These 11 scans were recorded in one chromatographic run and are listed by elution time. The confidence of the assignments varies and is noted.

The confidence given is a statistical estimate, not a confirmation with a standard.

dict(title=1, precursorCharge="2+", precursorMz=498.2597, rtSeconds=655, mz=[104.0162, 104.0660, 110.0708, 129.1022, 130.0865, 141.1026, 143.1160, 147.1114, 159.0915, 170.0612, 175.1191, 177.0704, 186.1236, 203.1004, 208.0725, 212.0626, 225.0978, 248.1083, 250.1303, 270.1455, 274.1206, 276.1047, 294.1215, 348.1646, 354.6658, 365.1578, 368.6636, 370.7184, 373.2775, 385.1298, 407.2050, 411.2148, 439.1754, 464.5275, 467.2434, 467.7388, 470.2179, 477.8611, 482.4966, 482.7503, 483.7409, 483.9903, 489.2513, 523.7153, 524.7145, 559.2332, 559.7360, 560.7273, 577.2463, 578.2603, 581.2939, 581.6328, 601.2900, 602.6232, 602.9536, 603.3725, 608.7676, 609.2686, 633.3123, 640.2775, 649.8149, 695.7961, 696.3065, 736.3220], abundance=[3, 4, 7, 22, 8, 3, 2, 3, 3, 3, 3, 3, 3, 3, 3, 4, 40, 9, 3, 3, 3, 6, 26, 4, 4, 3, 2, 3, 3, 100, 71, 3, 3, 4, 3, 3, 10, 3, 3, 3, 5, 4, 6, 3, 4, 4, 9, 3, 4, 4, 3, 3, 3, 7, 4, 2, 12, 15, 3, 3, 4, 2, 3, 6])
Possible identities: unknown

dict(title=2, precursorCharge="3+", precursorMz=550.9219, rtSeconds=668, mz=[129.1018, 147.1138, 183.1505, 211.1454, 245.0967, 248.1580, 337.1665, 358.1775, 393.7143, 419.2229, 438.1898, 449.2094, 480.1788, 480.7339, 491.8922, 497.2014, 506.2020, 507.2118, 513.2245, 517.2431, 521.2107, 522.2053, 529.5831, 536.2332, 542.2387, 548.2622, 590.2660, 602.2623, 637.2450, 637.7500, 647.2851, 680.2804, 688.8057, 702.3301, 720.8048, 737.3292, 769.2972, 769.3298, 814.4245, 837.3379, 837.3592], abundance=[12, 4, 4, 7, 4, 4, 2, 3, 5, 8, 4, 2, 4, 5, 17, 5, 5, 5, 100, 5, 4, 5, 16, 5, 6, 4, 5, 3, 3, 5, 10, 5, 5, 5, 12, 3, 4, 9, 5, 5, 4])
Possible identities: no reliable match

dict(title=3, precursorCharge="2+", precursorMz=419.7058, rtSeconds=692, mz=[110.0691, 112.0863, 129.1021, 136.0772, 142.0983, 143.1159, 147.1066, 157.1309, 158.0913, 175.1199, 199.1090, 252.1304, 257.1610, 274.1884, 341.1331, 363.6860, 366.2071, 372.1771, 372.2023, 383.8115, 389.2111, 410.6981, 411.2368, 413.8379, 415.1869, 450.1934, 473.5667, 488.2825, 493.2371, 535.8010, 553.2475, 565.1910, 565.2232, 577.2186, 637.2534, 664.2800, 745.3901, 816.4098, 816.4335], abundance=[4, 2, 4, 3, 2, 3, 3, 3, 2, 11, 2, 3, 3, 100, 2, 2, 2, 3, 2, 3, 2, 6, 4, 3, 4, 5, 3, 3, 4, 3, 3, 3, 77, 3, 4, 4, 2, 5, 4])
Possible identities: unknown

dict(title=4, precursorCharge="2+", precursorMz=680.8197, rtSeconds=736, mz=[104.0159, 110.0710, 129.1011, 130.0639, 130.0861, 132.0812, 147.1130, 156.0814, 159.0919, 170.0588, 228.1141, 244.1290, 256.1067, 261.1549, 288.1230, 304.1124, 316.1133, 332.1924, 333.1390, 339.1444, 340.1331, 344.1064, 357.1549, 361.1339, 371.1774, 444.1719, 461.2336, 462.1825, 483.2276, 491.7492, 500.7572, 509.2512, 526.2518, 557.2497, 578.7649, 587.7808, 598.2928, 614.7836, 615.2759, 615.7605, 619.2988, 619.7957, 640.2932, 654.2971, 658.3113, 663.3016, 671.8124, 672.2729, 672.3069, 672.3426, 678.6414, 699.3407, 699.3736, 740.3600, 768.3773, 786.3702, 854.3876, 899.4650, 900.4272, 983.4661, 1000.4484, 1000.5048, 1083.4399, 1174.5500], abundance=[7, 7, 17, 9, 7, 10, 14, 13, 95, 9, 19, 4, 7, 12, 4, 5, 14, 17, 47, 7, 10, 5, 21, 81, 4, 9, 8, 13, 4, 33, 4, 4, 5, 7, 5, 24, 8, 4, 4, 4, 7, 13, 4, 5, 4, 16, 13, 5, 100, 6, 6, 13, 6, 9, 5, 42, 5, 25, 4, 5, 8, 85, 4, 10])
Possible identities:
1) WC(+71.04)TISTHEANK (highly likely)
Assignments:
parent-NH3++ 672.3069
Imm-W 159.0919
y9+ 1000.5048
b2+ 361.1339
a2+ 333.1390
y7+ 786.3702
y9-H2O++ 491.7492
y8+ 899.4650
y10++ 587.7808
y3+ 332.1924
y1-H2O+ 129.1011
y1+ 147.1130
b3+ 462.1825
parent-H2O++ 671.8124
y6+ 699.3407
y2+ 261.1549
y10+ 1174.5500
b3-H2O+ 444.1719
y4+ 461.2336
y5+ 598.2928
y1-NH3+ 130.0861
b4-H2O+ 557.2497
Imm-H 110.0710
y10-H2O++ 578.7649
y9-NH3+ 983.4661
y9++ 500.7572
y2-NH3+ 244.1290

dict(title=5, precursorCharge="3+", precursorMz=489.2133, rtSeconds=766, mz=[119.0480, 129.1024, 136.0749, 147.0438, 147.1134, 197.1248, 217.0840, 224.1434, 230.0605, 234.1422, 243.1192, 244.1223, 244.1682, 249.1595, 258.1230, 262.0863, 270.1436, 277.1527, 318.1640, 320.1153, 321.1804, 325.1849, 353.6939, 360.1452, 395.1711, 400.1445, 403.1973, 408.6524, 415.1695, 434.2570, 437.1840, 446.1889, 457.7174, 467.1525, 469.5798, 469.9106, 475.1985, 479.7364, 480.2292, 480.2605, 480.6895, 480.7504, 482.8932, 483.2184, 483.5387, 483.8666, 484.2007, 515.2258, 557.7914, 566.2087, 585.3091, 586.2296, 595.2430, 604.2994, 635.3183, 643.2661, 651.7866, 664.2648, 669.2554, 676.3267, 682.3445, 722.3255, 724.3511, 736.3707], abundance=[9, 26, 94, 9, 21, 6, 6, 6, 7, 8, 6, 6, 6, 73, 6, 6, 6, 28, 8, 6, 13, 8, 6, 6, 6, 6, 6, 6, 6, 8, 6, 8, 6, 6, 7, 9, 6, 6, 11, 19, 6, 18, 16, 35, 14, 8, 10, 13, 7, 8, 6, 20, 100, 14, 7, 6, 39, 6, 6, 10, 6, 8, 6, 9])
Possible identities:
1) YIC(+57.02)DNQDTISSK with a sodium ion in place of a proton (+21.982 Da) (unlocalised) (highly likely)
Assignments:
y10++ 595.2430
Imm-Y 136.0749
a2+ 249.1595
y11++ 651.7866
parent-H2O+++ 483.2184
b2+ 277.1527
y1-H2O+ 129.1024
y1+ 147.1134
y10-H2O++ 586.2296
parent-NH3+++ 483.5387
y3+ 321.1804
y9++ 515.2258
y4+ 434.2570
y2+ 234.1422
y11-NH3++ 643.2661
b3+ 437.1840

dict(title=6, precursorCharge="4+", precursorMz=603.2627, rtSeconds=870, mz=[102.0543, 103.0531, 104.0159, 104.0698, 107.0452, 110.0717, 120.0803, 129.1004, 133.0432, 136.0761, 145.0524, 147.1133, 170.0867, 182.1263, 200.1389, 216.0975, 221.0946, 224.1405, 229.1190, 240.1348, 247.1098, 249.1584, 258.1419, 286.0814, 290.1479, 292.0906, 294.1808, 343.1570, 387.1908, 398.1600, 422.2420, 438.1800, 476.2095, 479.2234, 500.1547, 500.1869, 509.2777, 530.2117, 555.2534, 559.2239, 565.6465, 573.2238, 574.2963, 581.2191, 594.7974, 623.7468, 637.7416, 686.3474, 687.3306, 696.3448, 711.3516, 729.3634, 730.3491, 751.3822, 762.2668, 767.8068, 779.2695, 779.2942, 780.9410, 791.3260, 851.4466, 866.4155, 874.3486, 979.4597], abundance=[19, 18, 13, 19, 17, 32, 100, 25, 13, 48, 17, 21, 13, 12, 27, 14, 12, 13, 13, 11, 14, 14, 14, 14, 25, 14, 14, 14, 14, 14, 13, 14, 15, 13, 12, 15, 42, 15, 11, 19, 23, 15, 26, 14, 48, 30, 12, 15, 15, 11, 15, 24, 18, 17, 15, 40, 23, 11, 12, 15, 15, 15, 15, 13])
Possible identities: none found

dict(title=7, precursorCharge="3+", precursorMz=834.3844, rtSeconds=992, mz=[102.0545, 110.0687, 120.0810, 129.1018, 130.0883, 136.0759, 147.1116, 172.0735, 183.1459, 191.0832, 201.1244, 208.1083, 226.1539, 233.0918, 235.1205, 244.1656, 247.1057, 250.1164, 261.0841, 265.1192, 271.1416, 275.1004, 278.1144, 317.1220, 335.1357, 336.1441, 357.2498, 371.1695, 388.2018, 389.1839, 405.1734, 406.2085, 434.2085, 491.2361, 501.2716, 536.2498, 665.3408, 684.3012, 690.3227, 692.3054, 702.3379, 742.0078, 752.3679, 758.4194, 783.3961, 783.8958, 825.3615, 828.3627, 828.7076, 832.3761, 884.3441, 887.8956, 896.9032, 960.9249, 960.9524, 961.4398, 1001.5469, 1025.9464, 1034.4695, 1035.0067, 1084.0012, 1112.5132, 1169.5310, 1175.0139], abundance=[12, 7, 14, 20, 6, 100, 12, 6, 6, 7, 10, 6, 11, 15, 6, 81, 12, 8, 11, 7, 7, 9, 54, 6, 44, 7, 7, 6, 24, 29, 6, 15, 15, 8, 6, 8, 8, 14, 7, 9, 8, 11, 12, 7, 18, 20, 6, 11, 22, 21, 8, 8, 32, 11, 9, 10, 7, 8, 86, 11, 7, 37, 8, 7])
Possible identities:
1) YNGVFQEC(+57.02)C(+71.04)QAEDKGAC(+57.02)LLPK (highly likely)
Assignments:
Imm-Y 136.0759
y17++ 1034.4695
y2+ 244.1656
b2+ 278.1144
b3+ 335.1357
y19++ 1112.5132
y15++ 896.9032
parent-NH3+++ 828.7076
y14++ 832.3761
y1-H2O+ 129.1018
b4+ 434.2085
a4+ 406.2085
Imm-F 120.0810
y13++ 752.3679
y1+ 147.1116
Imm-E 102.0545
y2-H2O+ 226.1539
y19+++ 742.0078
parent-H2O+++ 828.3627
y16++ 960.9249
b2-NH3+ 261.0841
b6-NH3+ 692.3054
y17-NH3++ 1025.9464
y15-H2O++ 887.8956
a2+ 250.1164
y12++ 665.3408
y20++ 1169.5310
y18++ 1084.0012
int(NGV) 271.1416
y3+ 357.2498
y7+ 758.4194
y9+ 1001.5469
b3-H2O+ 317.1220
y9++ 501.2716
y1-NH3+ 130.0883
int(NG) 172.0735
int(FQE) 405.1734

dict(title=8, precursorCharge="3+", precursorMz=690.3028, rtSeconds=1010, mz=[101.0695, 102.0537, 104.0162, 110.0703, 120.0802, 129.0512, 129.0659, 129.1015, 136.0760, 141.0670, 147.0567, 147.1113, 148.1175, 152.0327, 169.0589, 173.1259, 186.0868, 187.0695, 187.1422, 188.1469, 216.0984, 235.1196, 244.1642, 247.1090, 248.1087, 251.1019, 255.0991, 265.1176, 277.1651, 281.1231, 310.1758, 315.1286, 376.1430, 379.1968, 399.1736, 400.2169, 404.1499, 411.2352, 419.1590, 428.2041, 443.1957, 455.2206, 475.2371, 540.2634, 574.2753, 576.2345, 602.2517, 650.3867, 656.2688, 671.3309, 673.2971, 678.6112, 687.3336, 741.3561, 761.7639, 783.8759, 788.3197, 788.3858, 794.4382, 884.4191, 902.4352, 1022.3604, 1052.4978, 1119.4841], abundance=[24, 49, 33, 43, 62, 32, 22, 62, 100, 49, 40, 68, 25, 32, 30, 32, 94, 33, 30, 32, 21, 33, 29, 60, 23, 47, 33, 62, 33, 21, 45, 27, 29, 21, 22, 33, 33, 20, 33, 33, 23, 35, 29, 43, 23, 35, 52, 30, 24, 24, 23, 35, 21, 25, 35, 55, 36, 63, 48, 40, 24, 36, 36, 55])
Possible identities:
1) GQELC(+71.04)ADYSENTFTEYK (more likely than not)
Assignments:
Imm-Y 136.0760
b2+ 186.0868
y1+ 147.1113
y6+ 788.3858
Imm-F 120.0802
y1-H2O+ 129.1015
b5+ 602.2517
Imm-E 102.0537
y2+ 310.1758
y4+ 540.2634
y7-H2O+ 884.4191
b7+ 788.3197
b2-NH3+ 169.0589
b3+ 315.1286
Imm-Q 101.0695
b6-NH3+ 656.2688
y7+ 902.4352
y7-NH3++ 443.1957
b6+ 673.2971
y5+ 687.3336

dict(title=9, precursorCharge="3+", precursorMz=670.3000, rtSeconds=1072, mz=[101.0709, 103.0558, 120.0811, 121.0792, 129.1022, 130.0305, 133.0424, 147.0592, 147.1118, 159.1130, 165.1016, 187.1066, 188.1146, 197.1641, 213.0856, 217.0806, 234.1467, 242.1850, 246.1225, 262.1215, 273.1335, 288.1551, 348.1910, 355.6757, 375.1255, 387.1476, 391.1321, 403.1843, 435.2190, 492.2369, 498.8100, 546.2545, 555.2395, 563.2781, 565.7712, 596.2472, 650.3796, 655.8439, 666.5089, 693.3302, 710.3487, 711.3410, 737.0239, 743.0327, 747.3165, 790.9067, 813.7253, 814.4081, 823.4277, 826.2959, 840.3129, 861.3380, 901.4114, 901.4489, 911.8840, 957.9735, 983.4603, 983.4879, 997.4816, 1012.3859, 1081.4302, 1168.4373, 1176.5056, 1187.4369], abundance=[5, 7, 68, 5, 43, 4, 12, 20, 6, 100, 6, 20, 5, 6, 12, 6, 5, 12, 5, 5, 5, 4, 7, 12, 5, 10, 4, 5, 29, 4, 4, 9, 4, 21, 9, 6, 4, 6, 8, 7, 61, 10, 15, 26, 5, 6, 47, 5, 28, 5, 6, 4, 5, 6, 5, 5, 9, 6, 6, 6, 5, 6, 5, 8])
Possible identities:
1) SVTDC(+57.02)TSNFC(+71.04)LFQSNSK (highly likely)
Assignments:
a2+ 159.1130
Imm-F 120.0811
y6+ 710.3487
y1-H2O+ 129.1022
y4+ 435.2190
y7+ 823.4277
y5+ 563.2781
b2+ 187.1066
Imm-C(cam) 133.0424
y6++ 355.6757
y5-NH3+ 546.2545
y3+ 348.1910
y6-NH3+ 693.3302
y1+ 147.1118
b10-H2O+ 1168.4373
int(TD) 217.0806
b9+ 1012.3859
y8+ 997.4816
y5-H2O++ 273.1335
y2+ 234.1467
y15++ 911.8840
Imm-Q 101.0709
b4+ 403.1843
b3+ 288.1551

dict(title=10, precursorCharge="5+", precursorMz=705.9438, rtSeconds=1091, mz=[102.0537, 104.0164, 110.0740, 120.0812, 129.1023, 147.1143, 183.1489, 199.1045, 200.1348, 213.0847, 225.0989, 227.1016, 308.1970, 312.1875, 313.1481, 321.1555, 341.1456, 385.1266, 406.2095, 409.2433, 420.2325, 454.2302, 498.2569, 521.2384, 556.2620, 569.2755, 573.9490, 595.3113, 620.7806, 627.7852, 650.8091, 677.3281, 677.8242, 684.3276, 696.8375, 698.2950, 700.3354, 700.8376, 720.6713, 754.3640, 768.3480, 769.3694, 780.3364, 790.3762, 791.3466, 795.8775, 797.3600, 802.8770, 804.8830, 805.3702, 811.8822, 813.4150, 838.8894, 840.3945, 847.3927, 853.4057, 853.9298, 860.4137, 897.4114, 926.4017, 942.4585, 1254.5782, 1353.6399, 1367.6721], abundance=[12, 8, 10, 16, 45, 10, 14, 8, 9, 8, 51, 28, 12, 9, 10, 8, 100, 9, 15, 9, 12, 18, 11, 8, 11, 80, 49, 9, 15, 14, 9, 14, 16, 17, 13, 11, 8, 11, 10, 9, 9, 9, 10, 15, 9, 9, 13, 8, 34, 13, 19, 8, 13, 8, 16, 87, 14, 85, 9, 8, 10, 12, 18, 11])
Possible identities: unassigned

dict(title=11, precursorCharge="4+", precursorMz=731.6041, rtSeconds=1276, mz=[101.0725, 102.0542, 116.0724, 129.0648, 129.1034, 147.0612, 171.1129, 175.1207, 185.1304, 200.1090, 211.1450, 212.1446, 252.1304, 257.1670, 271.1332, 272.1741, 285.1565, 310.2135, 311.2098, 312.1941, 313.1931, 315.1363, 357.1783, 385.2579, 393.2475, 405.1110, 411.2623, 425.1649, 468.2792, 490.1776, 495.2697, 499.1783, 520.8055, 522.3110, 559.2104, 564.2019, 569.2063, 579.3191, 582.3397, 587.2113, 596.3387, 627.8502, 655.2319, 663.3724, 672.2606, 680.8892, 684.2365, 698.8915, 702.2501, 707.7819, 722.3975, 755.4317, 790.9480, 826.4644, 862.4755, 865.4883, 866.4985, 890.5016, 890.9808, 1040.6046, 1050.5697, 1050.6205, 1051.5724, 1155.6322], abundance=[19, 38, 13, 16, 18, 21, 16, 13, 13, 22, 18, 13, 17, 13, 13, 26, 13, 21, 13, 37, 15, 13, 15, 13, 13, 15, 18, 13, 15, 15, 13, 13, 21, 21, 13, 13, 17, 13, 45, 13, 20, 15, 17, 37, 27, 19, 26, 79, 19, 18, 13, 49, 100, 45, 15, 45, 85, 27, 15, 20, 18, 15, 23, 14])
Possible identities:
1) E(+14.02)PAC(+57.02)DDPDTEQAALAAVDYINKHLPR (about even)
2) EPAC(+57.02)D(+14.02)DPDTEQAALAAVDYINKHLPR (less likely)
3) EPAC(+57.02)DD(+14.02)PDTEQAALAAVDYINKHLPR (less likely)
Positional isomers that this scan does not fully resolve.
Assignments for the leading candidate:
y14++ 790.9480
y12++ 698.8915
y13++ 755.4317
y15++ 826.4644
Imm-E 102.0542
y11++ 663.3724
y16++ 890.5016
b6-H2O+ 684.2365
y2+ 272.1741
y8++ 520.8055
y4+ 522.3110
y8+ 1040.6046
Imm-Q 101.0725
b6+ 702.2501
b5-H2O+ 569.2063
int(AAVD) 357.1783
y10++ 627.8502
y9+ 1155.6322
y1+ 175.1207
a1+ 116.0724
y3+ 385.2579
b5+ 587.2113

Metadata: Derived from Homo sapiens. Sample details: strain: SH-SY5Y; material: culture medium (secretome); differentiation: retinoic acid and BDNF; dose: 100 µg/mL; medium: DMEM with 10% FBS; method: nanoLC ZenoTOF 7600 DDA. Digest: trypsin. Fragmentation type: HCD.